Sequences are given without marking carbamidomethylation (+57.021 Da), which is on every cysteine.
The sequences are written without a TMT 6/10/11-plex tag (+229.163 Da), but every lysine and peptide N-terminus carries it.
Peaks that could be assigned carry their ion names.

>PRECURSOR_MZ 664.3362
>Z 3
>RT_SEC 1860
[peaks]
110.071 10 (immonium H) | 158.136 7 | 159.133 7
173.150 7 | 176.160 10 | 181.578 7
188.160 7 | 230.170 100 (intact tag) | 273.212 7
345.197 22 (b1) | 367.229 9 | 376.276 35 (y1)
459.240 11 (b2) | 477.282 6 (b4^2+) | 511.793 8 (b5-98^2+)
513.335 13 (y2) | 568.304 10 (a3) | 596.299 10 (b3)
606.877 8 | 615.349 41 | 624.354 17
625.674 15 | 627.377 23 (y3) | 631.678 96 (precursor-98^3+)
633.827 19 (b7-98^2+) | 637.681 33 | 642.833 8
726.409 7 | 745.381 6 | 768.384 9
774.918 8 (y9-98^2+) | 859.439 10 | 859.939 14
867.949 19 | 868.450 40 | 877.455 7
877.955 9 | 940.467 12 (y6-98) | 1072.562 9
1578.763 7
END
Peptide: DNHKS(ph)EDNHK, high
Mods: phosphorylation on S5; Chemical formula: C72[13C]12H135N21[15N]3O29P; Calculated mass: 1989.9878 Da; Intensity explained: 54%; Cleavages seen: 7 of 9; Protein: Protein CINCH (PF3D7_0407800, Q9U0K8); Position in protein: 944-953; Protein's organism: Plasmodium falciparum; Measured neutral mass: 1989.987 Da

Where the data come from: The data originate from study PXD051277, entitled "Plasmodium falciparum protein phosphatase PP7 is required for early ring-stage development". The sample analysed here came from Plasmodium falciparum 3D7. Recorded for this sample: strain: 3D7 DiCre PP7-HA:loxP; material: schizonts (saponin-lysed parasite pellet); medium: RPMI 1640 with Albumax II in human erythrocytes; extract: SMOAC phosphopeptide enrichment, basic reversed-phase fractionation; tmt channels: vehicle (DMSO) vs rapamycin-induced PP7 disruption, 5 each; fraction: fraction 4. Enzymatic digestion was performed using trypsin. Peptides were fragmented with HCD and the spectra were recorded on Orbitrap Eclipse.